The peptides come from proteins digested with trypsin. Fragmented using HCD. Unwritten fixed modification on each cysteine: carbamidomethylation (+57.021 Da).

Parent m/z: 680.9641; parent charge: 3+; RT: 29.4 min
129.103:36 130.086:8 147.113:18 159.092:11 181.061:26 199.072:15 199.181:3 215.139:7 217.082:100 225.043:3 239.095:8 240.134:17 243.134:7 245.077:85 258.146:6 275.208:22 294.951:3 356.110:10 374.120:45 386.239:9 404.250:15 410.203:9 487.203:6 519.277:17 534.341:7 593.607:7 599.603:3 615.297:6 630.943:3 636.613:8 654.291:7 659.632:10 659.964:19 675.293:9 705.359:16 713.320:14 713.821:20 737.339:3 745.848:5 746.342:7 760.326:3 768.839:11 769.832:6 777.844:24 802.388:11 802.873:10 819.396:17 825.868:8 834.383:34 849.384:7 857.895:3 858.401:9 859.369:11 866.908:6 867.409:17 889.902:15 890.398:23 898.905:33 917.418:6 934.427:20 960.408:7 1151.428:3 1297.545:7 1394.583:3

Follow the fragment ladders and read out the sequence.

Precursor neutral mass is 2039.870 Da (m/z 680.9641, charge state 3+).

y series, C-terminal end first, starting from the mass of water plus a proton (19.018):
y1 147.113: +128.095 = K
y2 275.208: +128.095 = K
y3 404.250: +129.042 = E
y4 519.277: +115.027 = D
y5 705.359: +186.082 = W
y6 819.396: +114.037 = N
y7 934.427: +115.031 = D
y ion 1297.545: +363.118 = a gap of unknown composition
Beyond the last y ion, up to the whole peptide (MH+): 743.33 = a gap of unknown composition

Series: b; read from: N-terminus; start: a proton (1.007):
b2 245.077: +244.070 = maybe D + E, or M(+15.99) + P; order not shown
b3 374.120: +129.043 = E
b4 487.203: +113.083 = L/I
b ion 859.369: +372.166 = a mass that would fit W + W
b ion 960.408: +101.039 = T

Between the cleavages of b 487.203 and y 1297.545, by the precursor mass: 257.14 = maybe E + K, or R + T; order not shown
Between the cleavages of b 859.369 and y 1297.545, by the precursor mass: 115.03 = D
Between the cleavages of b 960.408 and y 934.427, by the precursor mass: 147.05 = M(+15.99)

Partial sequence: [244.070]EL[257.14]DTM[+15.9949]DNWDEKK. L is written for L/I.

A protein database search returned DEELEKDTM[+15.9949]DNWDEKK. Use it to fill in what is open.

DE weighs 244.070, for the gap of 244.070.
EK weighs 257.138, for the gap of 257.14.
Calculated mass 2039.863 Da; observed 2039.870 Da.

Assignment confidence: confident
Matched peaks: 129.103 is y1-H2O, 130.086 is y1-NH3, 147.113 is y1, 159.092 is immonium W, 215.139 is int. EL-CO, 217.082 is a2, 240.134 is int. EK-H2O, 243.134 is int. EL, 245.077 is b2, 258.146 is int. EK, 275.208 is y2, 356.110 is b3-H2O, 374.120 is b3, 386.239 is y3-H2O, 404.250 is y3, 410.203 is y6 2+, 487.203 is b4, 519.277 is y4, 599.603 is y14 3+, 659.632 is parent-CH4SO 3+, 659.964 is parent-CH4SO 3+ isotope, 675.293 is parent-NH3 3+, 705.359 is y5, 713.320 is y11 2+, 713.821 is y11 2+ isotope, 768.839 is y12-H2O 2+, 777.844 is y12 2+, 802.388 is y13-CH4SO 2+, 819.396 is y6, 825.868 is y13-NH3 2+, 834.383 is y13 2+, 859.369 is b7, 866.908 is y14-CH4SO 2+, 889.902 is y14-H2O 2+, 890.398 is y14-NH3 2+, 898.905 is y14 2+, 934.427 is y7, 960.408 is b8, 1297.545 is y10